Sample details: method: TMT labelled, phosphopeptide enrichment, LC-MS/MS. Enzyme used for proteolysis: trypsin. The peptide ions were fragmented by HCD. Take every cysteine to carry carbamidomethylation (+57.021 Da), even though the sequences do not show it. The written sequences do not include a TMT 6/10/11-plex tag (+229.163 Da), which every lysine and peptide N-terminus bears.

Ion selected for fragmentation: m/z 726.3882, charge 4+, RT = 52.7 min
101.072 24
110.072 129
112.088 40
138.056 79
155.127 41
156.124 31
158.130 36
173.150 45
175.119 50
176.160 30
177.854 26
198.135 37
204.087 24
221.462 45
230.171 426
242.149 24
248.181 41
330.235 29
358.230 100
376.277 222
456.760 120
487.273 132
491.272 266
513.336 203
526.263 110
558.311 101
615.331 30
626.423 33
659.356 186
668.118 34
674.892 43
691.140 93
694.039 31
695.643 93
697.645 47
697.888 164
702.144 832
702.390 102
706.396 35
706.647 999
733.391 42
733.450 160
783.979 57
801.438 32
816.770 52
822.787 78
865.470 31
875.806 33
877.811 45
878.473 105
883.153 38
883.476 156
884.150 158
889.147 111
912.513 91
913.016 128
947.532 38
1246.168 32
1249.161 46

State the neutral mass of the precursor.
M = (m/z − 1.00728) × 4 = 2901.524 Da.

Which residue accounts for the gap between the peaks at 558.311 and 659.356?
Spacing 101.045 -> threonine (T), residue mass 101.048.

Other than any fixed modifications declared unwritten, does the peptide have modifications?
Yes; phosphorylation on S7.

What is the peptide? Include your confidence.
QEATPRS[Phospho]PCTPKEQQLHK (confidence 0.98)

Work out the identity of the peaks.
101.072: imm Q
110.072: imm H
112.088: imm R-NH3
230.171: intact tag
330.235: a(1)+
358.230: b(1)+
376.277: y(1)+
456.760: b(6)++
487.273: b(2)+
491.272: b(7)-H3PO4++
513.336: y(2)+
558.311: b(3)+
626.423: y(3)+
659.356: b(4)+
733.450: y(8)++
783.979: y(9)++
912.513: b(6)+